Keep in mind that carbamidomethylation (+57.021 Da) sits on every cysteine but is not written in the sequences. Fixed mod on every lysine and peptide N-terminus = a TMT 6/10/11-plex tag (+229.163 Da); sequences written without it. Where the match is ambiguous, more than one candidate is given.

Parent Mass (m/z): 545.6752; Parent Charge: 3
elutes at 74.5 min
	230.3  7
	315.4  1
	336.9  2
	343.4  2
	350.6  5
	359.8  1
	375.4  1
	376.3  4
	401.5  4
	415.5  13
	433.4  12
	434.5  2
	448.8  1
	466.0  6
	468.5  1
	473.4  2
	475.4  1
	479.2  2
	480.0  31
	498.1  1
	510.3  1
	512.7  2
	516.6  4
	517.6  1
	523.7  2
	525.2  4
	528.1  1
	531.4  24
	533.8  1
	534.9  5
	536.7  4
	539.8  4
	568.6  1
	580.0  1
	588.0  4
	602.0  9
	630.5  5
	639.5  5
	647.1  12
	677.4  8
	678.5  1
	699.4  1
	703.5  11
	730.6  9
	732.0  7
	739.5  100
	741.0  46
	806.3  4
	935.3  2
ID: LKEEMLGK, low, 60%; else KLEELMGK, very low, 15%
The evidence is split between these peptides.
Matched peaks for the leading candidate:
b1	343.4
y1	376.3
b3^2	415.5
y2	433.4
y2 13C	434.5
b4^2	480.0
precursor-18^3	539.8
b6^2	602.0
b7^2	630.5
y7^2	647.1
y4	677.4
y4 13C	678.5
y5	806.3
y6	935.3

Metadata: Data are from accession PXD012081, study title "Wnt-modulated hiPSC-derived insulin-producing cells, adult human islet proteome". Sample species: Homo sapiens. The sample: run type: fraction series; material: hiPSC-derived pancreatic endocrine cells and adult pancreatic islets (mixed in TMT pool); extract: basic pH reversed-phase peptide fraction. Digestion: trypsin. Data were collected with CID fragmentation on Orbitrap Fusion. Fragment m/z values are accurate only to about 0.5.